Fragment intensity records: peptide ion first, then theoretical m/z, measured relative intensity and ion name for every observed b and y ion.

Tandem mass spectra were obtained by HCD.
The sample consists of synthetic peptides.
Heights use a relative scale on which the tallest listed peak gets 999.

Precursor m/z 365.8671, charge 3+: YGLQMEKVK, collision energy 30
147.113	686	y1
221.092	252	b2
246.181	353	y2
334.176	172	b3
374.276	424	y3
381.713	151	y6++
438.255	121	y7++
466.765	262	y8++
503.319	535	y4
634.359	999	y5
762.418	726	y6

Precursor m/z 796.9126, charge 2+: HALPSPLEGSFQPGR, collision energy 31
175.119	10	y1
209.103	689	b2
322.187	350	b3
329.193	70	y3
457.252	20	y4
506.272	30	b5
544.280	70	y10++
587.796	20	y11++
604.320	10	y5
636.323	50	y12++
691.352	10	y6
692.865	90	y13++
748.374	120	y7
845.452	10	b8
877.416	60	y8
990.500	20	y9
1087.553	170	y10
1174.585	70	y11
1264.632	20	b12
1271.638	999	y12
1384.722	210	y13
1455.759	60	y14

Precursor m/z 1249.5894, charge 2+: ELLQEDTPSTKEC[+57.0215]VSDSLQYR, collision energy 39
175.119	270	y1
243.134	679	b2
338.182	70	y2
356.218	110	b3
466.241	120	y3
484.277	40	b4
579.325	80	y4
666.357	999	y5
692.830	30	y11++
728.346	30	b6
781.384	100	y6
835.396	30	y14++
868.416	270	y7
967.484	120	y8
1127.515	280	y9
1128.526	250	y19++
1256.558	230	y10
1384.653	150	y11
1485.700	60	y12
1572.732	60	y13
1669.785	170	y14